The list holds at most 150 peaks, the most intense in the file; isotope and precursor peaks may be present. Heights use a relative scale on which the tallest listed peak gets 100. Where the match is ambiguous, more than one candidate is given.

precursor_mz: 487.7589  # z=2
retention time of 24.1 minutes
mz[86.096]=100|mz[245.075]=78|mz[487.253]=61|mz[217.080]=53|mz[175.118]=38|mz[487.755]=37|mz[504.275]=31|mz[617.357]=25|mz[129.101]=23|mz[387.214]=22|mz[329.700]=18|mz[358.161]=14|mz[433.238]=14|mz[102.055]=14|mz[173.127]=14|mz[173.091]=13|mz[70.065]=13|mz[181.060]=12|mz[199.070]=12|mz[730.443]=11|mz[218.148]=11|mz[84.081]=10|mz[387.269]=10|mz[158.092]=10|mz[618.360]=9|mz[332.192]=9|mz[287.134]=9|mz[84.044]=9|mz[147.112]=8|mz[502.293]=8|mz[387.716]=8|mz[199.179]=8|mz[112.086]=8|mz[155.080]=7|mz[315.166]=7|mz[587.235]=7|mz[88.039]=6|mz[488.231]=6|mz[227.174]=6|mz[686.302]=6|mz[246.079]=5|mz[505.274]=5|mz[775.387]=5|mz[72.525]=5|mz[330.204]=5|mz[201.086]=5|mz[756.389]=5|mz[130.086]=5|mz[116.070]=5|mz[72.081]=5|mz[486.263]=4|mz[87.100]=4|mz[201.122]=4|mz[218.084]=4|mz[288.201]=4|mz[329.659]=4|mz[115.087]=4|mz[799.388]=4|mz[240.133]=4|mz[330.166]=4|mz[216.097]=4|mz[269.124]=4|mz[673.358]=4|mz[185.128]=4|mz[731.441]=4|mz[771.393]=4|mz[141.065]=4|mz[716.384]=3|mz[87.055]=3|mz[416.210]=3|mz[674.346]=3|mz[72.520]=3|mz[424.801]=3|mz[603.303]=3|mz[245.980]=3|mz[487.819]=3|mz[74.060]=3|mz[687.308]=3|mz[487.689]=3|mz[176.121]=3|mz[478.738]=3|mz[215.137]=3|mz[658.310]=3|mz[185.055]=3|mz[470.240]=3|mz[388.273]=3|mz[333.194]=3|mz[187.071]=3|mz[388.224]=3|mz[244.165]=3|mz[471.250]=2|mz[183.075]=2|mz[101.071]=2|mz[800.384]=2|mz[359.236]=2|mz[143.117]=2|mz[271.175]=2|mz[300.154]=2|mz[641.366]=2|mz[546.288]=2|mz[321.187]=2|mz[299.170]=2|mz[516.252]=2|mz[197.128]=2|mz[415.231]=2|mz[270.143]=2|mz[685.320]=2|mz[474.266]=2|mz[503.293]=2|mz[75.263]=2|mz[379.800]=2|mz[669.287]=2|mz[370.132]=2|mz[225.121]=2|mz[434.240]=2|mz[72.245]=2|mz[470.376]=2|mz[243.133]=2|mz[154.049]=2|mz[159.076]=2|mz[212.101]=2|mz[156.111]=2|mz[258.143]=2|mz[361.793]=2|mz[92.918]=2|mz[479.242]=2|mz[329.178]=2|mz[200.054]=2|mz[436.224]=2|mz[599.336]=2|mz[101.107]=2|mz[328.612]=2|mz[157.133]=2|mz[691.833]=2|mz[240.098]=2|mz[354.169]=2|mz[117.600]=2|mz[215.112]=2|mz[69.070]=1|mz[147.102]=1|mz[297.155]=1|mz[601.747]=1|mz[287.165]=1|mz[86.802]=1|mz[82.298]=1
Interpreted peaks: {"147.112": "y1", "218.148": "y2", "332.192": "y3", "433.238": "y4", "504.275": "y5", "617.357": "y6", "730.443": "y7", "245.075": "b2", "358.161": "b3", "129.101": "y1-H2O", "130.086": "y1-NH3", "201.122": "y2-NH3", "315.166": "y3-NH3", "415.231": "y4-H2O", "416.210": "y4-NH3", "88.039": "a1", "217.080": "a2", "330.166": "a3", "487.755": "precursor 2+", "155.080": "int. AT-H2O", "157.133": "int. LA-CO", "173.091": "int. AT", "185.128": "int. LA", "199.179": "int. LL-CO", "215.137": "int. EL-CO", "216.097": "int. TN", "225.121": "int. EL-H2O", "227.174": "int. LL", "243.133": "int. EL", "269.124": "int. ATN-H2O", "287.134": "int. ATN", "74.060": "Imm-T", "84.044": "Imm-E-H2O", "84.081": "Imm-K-NH3", "86.096": "Imm-L/I", "87.055": "Imm-N", "101.107": "Imm-K", "102.055": "Imm-E", "87.100": "Imm-L/I M+1", "218.084": "a2 M+1", "246.079": "b2 M+1", "333.194": "y3 M+1", "434.240": "y4 M+1", "505.274": "y5 M+1", "618.360": "y6 M+1", "731.441": "y7 M+1"}
Top hit: DELLATNAK
Confidence: very strong
Competing matches: none in contention
Precursor mass error: -4.9 ppm | Matched intensity: 56% | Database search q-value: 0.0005 | Protein's organism: Nitrospira moscoviensis | Order taken from the database: D1-E2

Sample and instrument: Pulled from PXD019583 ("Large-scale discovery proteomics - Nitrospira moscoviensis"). Organism of origin: Nitrospira moscoviensis. The peptides come from proteins digested with trypsin. The data come from Q Exactive.